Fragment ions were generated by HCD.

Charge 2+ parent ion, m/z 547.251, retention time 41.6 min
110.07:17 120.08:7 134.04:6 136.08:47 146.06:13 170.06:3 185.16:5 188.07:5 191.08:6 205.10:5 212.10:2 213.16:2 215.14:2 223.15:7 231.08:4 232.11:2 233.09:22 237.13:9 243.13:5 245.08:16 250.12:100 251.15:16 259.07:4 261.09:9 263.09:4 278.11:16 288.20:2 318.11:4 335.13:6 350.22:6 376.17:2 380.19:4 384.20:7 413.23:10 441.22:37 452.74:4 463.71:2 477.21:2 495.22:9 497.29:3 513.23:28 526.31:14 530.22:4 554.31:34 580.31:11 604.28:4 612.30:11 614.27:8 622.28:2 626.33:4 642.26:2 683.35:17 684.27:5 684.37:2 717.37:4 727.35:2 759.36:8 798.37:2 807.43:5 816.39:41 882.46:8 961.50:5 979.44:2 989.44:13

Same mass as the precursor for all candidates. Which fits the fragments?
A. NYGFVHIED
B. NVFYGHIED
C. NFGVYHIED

Option A: NYGFVHIED. The b and y ion matches total 11 for A, 5 for B and 5 for C.

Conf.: near certain
Interpreted peaks:
110.07 immonium H
120.08 immonium F
134.04 y1
136.08 immonium Y
205.10 int. GF
215.14 int. IE-CO
223.15 int. HI-CO
237.13 int. VH
243.13 int. IE
245.08 y2-H2O
250.12 a2
251.15 int. HI
261.09 b2-NH3
263.09 y2
278.11 b2
318.11 b3-NH3
335.13 b3
350.22 int. VHI
376.17 y3
380.19 y6^2+
384.20 int. FVH
441.22 int. GFVH
495.22 y4-H2O
497.29 int. FVHI
513.23 y4
612.30 y5
759.36 y6
798.37 y7-H2O
816.39 y7
979.44 y8